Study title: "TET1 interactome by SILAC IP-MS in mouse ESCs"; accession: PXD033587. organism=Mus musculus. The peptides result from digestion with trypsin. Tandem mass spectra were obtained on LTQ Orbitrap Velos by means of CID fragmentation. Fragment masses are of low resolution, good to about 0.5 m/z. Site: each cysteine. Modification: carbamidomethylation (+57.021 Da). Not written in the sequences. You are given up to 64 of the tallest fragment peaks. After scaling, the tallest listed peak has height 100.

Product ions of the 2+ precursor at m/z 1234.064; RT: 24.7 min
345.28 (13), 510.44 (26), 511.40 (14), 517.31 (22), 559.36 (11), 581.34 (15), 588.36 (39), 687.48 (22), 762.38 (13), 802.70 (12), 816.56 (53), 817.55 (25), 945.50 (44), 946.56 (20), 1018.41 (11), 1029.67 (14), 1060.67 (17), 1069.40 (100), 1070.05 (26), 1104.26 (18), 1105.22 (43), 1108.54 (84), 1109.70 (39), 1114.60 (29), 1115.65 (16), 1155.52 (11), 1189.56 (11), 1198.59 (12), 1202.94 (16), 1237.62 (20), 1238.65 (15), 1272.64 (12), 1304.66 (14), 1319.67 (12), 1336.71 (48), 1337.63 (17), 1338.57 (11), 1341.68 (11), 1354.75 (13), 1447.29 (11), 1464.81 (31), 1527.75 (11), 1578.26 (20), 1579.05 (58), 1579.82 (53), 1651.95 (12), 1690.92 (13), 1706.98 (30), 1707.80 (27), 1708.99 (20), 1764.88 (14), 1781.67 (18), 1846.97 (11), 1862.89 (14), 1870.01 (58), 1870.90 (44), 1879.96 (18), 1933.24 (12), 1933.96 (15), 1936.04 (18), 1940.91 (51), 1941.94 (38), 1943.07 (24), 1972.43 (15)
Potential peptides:
1. QMAPVAYQNQVEYEEVAGDCR(+10)	0.99
Modifications: a heavy SILAC label on R21
Precursor neutral mass: 2466.113 Da
Stretches of unproven order: Q1-A3, P4-V5, G18-D19, C20-R21
Peak identities: 345.28 is y2, 510.44 is b5-NH3, 517.31 is y4, 581.34 is b6-NH3, 588.36 is y5, 687.48 is y6, 816.56 is y7, 817.55 is y7 13C, 945.50 is y8, 946.56 is y8 13C, 1069.40 is y18 2+, 1108.54 is y9, 1109.70 is y9 13C, 1114.60 is b10-NH3, 1115.65 is b10-NH3 13C, 1237.62 is y10, 1238.65 is y10 13C, 1319.67 is y11-NH3, 1336.71 is y11, 1337.63 is y11 13C, 1341.68 is b12-H2O, 1464.81 is y12, 1579.05 is y13, 1651.95 is b14, 1706.98 is y14, 1707.80 is y14 13C, 1862.89 is b16-NH3, 1870.01 is y15, 1870.90 is y15 13C, 1879.96 is b16, 1933.96 is b17-NH3, 1940.91 is y16, 1941.94 is y16 13C